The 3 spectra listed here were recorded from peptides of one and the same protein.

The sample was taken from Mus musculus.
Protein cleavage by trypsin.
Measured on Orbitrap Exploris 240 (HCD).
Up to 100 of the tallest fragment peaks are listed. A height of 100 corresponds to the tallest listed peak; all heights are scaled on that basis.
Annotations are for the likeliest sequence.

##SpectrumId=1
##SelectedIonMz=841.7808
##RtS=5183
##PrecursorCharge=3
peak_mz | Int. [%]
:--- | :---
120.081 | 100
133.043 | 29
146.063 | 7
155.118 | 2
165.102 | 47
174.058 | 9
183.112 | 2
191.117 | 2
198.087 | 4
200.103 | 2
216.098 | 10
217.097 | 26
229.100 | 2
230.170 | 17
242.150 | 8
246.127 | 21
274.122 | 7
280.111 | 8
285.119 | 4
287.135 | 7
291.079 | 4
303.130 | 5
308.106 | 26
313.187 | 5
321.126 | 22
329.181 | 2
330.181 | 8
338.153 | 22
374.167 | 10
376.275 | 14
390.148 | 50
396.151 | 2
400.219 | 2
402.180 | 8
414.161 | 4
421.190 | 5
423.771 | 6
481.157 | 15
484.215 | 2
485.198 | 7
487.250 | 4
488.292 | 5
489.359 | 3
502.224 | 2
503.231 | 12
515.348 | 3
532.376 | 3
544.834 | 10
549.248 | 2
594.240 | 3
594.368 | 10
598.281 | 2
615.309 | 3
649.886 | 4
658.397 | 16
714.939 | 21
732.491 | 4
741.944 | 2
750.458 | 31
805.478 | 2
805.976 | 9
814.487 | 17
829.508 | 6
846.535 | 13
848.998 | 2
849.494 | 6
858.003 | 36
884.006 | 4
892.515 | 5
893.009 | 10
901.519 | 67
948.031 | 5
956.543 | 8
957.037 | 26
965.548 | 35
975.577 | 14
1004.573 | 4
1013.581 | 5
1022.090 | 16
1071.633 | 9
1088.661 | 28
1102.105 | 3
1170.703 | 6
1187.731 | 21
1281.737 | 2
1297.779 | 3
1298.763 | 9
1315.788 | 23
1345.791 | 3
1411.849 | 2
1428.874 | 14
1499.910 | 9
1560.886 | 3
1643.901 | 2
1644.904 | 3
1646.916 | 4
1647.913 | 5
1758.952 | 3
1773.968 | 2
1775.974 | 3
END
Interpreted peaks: 376.28 [y1] | 532.38 [y2] | 732.49 [y4] | 846.54 [y5] | 423.77 [y5^2] | 975.58 [y6] | 488.29 [y6^2] | 1088.66 [y7] | 544.83 [y7^2] | 1187.73 [y8] | 594.37 [y8^2] | 1315.79 [y9] | 658.40 [y9^2] | 1428.87 [y10] | 714.94 [y10^2] | 1499.91 [y11] | 750.46 [y11^2] | 814.49 [y12^2] | 858.00 [y13^2] | 901.52 [y14^2] | 965.55 [y15^2] | 1022.09 [y16^2] | 1102.11 [y17^2] | 174.06 [b1] | 321.13 [b2] | 481.16 [b3] | 594.24 [b4] | 515.35 [y2-17] | 829.51 [y5-17] | 1071.63 [y7-17] | 1170.70 [y8-17] | 1297.78 [y9-18] | 1298.76 [y9-17] | 649.89 [y9-17^2] | 1411.85 [y10-17] | 741.94 [y11-17^2] | 805.48 [y12-18^2] | 805.98 [y12-17^2] | 849.00 [y13-18^2] | 849.49 [y13-17^2] | 892.52 [y14-18^2] | 893.01 [y14-17^2] | 956.54 [y15-18^2] | 957.04 [y15-17^2] | 1013.58 [y16-17^2] | 146.06 [a1] | 198.09 [internal QS-18] | 200.10 [internal QA] | 216.10 [internal QS] | 242.15 [internal LQ] | 246.13 [internal C[+57.0215]L-28] | 274.12 [internal C[+57.0215]L] | 280.11 [internal FC[+57.0215]-28] | 285.12 [internal QSS-18] | 287.14 [internal SQA] | 303.13 [internal QSS] | 308.11 [internal FC[+57.0215]] | 313.19 [internal QAL] | 329.18 [internal LQS] | 374.17 [internal SSQA] | 400.22 [internal SQAL] | 402.18 [internal C[+57.0215]LQ] | 421.19 [internal FC[+57.0215]L] | 549.25 [internal FC[+57.0215]LQ] | 120.08 [imm F] | 133.04 [imm C(cam)] | 230.17 [cleaved tag]
Peptide: [+42.0106]-MFC[+57.0215]LQSSQALQVLENSLRK[+229.1629]
Match confidence: 99%

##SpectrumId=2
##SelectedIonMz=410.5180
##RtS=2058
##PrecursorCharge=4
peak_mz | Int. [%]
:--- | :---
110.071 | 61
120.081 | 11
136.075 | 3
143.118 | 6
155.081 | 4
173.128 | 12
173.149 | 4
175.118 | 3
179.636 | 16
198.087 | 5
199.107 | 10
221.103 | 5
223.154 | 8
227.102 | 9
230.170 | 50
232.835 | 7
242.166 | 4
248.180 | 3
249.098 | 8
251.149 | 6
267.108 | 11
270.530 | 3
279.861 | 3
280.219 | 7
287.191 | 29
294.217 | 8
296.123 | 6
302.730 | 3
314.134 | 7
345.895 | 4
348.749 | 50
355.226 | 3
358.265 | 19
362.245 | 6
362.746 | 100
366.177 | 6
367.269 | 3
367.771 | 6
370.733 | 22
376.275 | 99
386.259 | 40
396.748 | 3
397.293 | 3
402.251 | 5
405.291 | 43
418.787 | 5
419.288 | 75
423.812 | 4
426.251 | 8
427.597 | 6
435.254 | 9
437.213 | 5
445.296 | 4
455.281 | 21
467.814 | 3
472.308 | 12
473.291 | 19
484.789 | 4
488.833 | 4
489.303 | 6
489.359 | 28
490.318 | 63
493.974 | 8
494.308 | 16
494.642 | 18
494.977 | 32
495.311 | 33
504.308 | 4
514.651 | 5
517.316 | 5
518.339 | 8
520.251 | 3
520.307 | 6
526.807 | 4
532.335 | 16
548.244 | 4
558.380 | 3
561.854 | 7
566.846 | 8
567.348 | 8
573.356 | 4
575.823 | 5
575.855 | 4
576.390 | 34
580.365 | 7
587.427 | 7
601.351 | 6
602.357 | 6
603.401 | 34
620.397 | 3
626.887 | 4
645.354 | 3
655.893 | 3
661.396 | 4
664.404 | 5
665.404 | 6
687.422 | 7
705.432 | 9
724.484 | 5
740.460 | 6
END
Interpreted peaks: 376.28 [y1] | 489.36 [y2] | 576.39 [y3] | 705.43 [y4] | 587.43 [b1] | 294.22 [b1^2] | 724.48 [b2] | 362.75 [b2^2] | 242.17 [b2^3] | 419.29 [b3^2] | 279.86 [b3^3] | 467.81 [b4^2] | 532.34 [b5^2] | 355.23 [b5^3] | 575.86 [b6^2] | 358.27 [y1-18] | 558.38 [y3-18] | 687.42 [y4-18] | 566.85 [b6-18^2] | 296.12 [internal PES-18] | 314.13 [internal PES] | 110.07 [imm H] | 230.17 [cleaved tag] | 567.35 [b6-18^2+i]
Peptide: [+229.1629]-K[+229.1629]HLPESLK[+229.1629]
Match confidence: 99%

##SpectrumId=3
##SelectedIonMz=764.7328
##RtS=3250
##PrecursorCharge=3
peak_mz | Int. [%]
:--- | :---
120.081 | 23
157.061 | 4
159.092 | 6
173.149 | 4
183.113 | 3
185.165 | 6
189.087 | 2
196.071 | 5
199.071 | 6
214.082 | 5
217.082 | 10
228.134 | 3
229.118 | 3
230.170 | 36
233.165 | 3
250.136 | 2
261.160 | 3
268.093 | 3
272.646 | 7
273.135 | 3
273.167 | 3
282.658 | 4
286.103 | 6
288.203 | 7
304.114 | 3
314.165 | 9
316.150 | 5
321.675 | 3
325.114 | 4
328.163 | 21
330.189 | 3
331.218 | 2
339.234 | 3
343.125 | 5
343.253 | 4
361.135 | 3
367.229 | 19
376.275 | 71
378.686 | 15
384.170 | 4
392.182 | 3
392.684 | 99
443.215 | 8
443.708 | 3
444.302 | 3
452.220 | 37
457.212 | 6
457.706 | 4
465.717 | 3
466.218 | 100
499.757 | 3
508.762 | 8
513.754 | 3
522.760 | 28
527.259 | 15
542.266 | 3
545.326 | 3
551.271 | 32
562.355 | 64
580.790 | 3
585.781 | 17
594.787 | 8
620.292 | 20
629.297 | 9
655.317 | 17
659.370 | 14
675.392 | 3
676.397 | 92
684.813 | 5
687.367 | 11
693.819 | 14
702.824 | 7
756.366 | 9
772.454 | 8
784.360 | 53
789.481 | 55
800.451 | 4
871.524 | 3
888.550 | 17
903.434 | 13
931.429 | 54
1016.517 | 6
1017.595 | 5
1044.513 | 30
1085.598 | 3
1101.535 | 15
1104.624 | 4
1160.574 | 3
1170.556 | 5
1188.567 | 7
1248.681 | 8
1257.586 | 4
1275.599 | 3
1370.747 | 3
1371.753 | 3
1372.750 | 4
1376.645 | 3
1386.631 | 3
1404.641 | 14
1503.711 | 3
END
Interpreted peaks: 376.28 [y1] | 562.36 [y2] | 676.40 [y3] | 789.48 [y4] | 888.55 [y5] | 1017.60 [y6] | 1104.62 [y7] | 1248.68 [y9] | 367.23 [b1] | 527.26 [b2] | 655.32 [b3] | 328.16 [b3^2] | 784.36 [b4] | 392.68 [b4^2] | 931.43 [b5] | 466.22 [b5^2] | 1044.51 [b6] | 522.76 [b6^2] | 1101.54 [b7] | 551.27 [b7^2] | 1188.57 [b8] | 594.79 [b8^2] | 1275.60 [b9] | 1404.64 [b10] | 702.82 [b10^2] | 1503.71 [b11] | 545.33 [y2-17] | 273.17 [y2-17^2] | 659.37 [y3-17] | 330.19 [y3-17^2] | 772.45 [y4-17] | 871.52 [y5-17] | 384.17 [b4-17^2] | 457.21 [b5-18^2] | 457.71 [b5-17^2] | 513.75 [b6-18^2] | 542.27 [b7-18^2] | 1170.56 [b8-18] | 585.78 [b8-18^2] | 1257.59 [b9-18] | 629.30 [b9-18^2] | 1386.63 [b10-18] | 693.82 [b10-18^2] | 339.23 [a1] | 756.37 [a4] | 903.43 [a5] | 1016.52 [a6] | 1160.57 [a8] | 1376.65 [a10] | 189.09 [internal SE-28] | 199.07 [internal SE-18] | 217.08 [internal SE] | 228.13 [internal IN] | 229.12 [internal EV] | 233.17 [internal FL-28] | 261.16 [internal FL] | 286.10 [internal SSE-18] | 304.11 [internal SSE] | 316.15 [internal SEV] | 361.14 [internal GSSE] | 120.08 [imm F] | 159.09 [imm W] | 230.17 [cleaved tag]
Peptide: [+229.1629]-HC[+57.0215]QEFLGSSEVINWK[+229.1629]
Match confidence: 99%

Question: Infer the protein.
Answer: Glycine N-acyltransferase-like protein Keg1 (Keg1, Q9DCY0).

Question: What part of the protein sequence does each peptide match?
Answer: MFCLQSSQALQVLENSLRK (1-19), KHLPESLK (19-26), HCQEFLGSSEVINWK (84-98).

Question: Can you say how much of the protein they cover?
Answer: They account for 41 of the protein's 295 residues (14%).